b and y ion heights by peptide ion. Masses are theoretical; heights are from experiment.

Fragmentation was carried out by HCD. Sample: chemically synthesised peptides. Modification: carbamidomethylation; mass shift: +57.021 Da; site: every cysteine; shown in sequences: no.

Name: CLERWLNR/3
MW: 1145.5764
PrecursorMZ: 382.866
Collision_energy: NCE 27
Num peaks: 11
175.119 80 y1
274.122 30 b2
280.136 10 b4^2
289.162 190 y2
372.717 240 y5^2
402.246 130 y3
437.238 999 y6^2
493.780 699 y7^2
559.266 20 b4
588.325 80 y4
745.345 10 b5

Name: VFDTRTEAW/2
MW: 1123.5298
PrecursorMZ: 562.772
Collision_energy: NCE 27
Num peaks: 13
205.097 609 y1
247.144 160 b2
276.134 120 y2
362.171 60 b3
460.727 60 b8^2
513.238 549 y8^2
619.320 20 b5
662.326 30 y5
763.373 210 y6
849.410 240 b7
878.400 999 y7
920.447 509 b8
1025.469 360 y8

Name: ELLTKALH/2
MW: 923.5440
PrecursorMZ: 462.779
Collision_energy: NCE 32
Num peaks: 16
156.077 999 y1
234.650 10 y4^2
243.134 380 b2
269.161 250 y2
285.174 130 y5^2
340.198 330 y3
341.716 290 y6^2
356.218 30 b3
398.258 140 y7^2
457.266 20 b4
468.293 340 y4
569.341 749 y5
656.398 50 b6
682.425 500 y6
769.482 30 b7
795.509 10 y7

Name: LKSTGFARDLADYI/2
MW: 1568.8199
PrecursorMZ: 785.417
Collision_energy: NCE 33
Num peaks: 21
132.102 60 y1
242.186 340 b2
295.165 200 y2
329.218 110 b3
488.764 50 b9^2
545.306 30 b10^2
580.825 50 b11^2
638.338 380 b12^2
719.870 130 b13^2
728.875 210 y13^2
865.441 30 y7
936.479 100 y8
976.521 60 b9
1083.547 80 y9
1089.605 40 b10
1140.568 250 y10
1160.642 90 b11
1241.616 230 y11
1275.669 290 b12
1328.648 999 y12
1438.733 40 b13

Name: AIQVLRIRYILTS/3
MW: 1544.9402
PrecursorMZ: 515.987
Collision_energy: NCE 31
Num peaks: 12
106.050 170 y1
185.128 140 b2
207.098 140 y2
475.817 50 b8^2
557.348 60 b9^2
567.853 30 y9^2
613.890 280 b10^2
617.388 180 y10^2
670.432 370 b11^2
681.417 999 y11^2
720.956 170 b12^2
737.959 80 y12^2

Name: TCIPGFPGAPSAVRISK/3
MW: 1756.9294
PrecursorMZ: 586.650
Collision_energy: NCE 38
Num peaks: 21
147.113 50 y1
234.145 10 y2
262.086 929 b2
375.170 50 b3
429.264 230 y8^2
464.782 40 y9^2
493.293 30 y10^2
503.330 40 y4
529.244 30 b5
541.819 370 y11^2
602.398 40 y5
615.354 50 y12^2
673.436 90 y6
676.312 50 b6
692.391 70 y14^2
760.468 220 y7
857.520 999 y8
928.557 90 y9
985.579 270 y10
1082.632 759 y11
1286.722 70 y13